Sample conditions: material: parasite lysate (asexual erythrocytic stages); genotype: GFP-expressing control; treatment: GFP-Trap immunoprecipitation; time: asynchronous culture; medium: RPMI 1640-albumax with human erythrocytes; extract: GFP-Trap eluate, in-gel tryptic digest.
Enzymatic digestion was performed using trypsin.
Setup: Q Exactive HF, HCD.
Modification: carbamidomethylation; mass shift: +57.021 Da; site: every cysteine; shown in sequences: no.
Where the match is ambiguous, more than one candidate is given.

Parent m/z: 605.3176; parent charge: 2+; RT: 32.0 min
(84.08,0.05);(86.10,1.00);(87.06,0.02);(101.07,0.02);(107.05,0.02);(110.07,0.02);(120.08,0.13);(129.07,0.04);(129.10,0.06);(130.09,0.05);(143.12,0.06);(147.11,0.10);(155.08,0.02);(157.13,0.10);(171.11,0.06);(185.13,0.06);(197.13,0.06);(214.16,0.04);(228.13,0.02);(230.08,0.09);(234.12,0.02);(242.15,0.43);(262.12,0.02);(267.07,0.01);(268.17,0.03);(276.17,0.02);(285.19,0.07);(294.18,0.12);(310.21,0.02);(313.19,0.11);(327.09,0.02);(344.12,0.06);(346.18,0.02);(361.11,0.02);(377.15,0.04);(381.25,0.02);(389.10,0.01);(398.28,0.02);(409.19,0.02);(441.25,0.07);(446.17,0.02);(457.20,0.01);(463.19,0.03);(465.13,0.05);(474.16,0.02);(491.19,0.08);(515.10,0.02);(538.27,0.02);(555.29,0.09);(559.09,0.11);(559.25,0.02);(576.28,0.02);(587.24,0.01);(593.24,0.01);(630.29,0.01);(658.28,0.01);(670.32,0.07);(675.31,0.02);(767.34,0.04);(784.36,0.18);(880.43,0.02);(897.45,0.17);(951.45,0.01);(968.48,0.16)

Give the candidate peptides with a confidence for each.
#1 AGLALNDNFFK	firm

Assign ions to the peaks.
84.08 is imm(K-NH3), 86.10 is imm(L/I), 87.06 is imm(N), 101.07 is a2, 120.08 is imm(F), 129.07 is b2, 129.10 is y1-H2O, 130.09 is y1-NH3, 143.12 is internal GL-CO, 147.11 is y1, 157.13 is internal LA-CO, 171.11 is internal GL, 185.13 is internal LA, 214.16 is a3, 228.13 is internal LN, 230.08 is internal ND, 234.12 is internal NF-CO, 242.15 is b3, 262.12 is internal NF, 276.17 is y2-H2O, 285.19 is a4, 294.18 is y2, 313.19 is b4, 344.12 is internal NDN, 377.15 is internal DNF, 409.19 is internal NFF, 441.25 is y3, 457.20 is internal LNDN, 491.19 is internal NDNF, 538.27 is y4-NH3, 555.29 is y4, 670.32 is y5, 767.34 is y6-NH3, 784.36 is y6, 897.45 is y7, 951.45 is y8-NH3, 968.48 is y8

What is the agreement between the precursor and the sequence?
Theory gives m/z 605.3168; the error is then +1.4 ppm.

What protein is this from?
Glyceraldehyde-3-phosphate dehydrogenase (PF3D7_1462800, Q8IKK7), residues 302 to 312.

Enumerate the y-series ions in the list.
y1, y2, y3, y4, y5, y6, y7 and y8.